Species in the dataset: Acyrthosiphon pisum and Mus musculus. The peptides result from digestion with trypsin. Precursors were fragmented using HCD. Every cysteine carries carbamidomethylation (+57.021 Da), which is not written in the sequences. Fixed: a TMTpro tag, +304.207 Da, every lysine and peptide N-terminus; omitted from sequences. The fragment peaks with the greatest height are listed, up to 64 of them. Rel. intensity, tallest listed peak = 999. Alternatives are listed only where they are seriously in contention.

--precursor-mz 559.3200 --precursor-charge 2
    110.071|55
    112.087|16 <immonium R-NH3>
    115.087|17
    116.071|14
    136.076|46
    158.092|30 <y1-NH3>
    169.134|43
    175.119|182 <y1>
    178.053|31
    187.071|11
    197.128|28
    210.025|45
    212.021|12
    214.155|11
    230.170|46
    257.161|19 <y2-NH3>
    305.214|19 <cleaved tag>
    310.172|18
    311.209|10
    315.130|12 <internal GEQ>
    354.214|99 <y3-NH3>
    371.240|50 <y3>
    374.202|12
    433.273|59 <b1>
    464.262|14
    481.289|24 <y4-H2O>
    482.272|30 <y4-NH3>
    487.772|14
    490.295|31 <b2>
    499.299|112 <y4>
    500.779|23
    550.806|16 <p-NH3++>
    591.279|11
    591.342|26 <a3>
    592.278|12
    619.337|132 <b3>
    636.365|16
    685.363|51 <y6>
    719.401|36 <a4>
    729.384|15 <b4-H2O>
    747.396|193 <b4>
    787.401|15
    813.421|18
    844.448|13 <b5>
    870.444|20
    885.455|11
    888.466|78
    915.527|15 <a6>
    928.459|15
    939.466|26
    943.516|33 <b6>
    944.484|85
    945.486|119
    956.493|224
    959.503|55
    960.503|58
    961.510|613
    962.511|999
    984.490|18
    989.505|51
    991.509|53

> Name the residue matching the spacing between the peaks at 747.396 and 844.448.
Taking the difference yields 97.052, in agreement with proline (P), residue mass 97.053.

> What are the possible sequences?
1) QGEQPVR | 0.99

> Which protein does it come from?
Sarcoplasmic/endoplasmic reticulum calcium ATPase 3 (Atp2a3, Q64518, Mus musculus), residues 397 to 403.